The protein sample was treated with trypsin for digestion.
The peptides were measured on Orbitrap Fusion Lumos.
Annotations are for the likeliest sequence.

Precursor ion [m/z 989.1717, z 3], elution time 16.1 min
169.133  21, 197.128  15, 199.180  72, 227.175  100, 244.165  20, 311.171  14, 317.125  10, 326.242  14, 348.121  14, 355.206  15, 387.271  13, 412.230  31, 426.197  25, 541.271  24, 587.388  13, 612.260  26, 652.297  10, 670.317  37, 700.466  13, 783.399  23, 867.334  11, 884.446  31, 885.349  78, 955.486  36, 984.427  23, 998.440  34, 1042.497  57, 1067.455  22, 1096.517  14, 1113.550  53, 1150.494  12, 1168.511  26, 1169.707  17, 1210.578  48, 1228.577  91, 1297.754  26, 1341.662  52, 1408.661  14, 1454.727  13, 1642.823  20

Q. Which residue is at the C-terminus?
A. Lysine, written K.

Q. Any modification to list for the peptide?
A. No modification to report.

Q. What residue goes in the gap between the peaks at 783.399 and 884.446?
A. The gap amounts to 101.047; the matching residue is threonine (T) at residue mass 101.048.

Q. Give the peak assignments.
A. 355.21 (y3), 412.23 (y4), 541.27 (y5), 670.32 (y6), 783.40 (y7), 884.45 (y8), 955.49 (y9), 1113.55 (y11), 1228.58 (y12), 1341.66 (y13), 1642.82 (y16), 227.18 (b2), 326.24 (b3), 652.30 (y6-H2O), 1096.52 (y11-NH3), 199.18 (a2), 169.13 (internal VP-CO), 197.13 (internal VP), 311.17 (internal PVN), 426.20 (internal PVND), 612.26 (internal PVNDAD)

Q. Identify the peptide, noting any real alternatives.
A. LLVPVNDADSADISTLLDASATLEEGHAK
Posterior probability: 0.99
Also possible: none

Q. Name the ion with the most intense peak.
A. Ion: b2. m/z: 227.175. Corresponds to the first 2 residues (LL), charge 1+.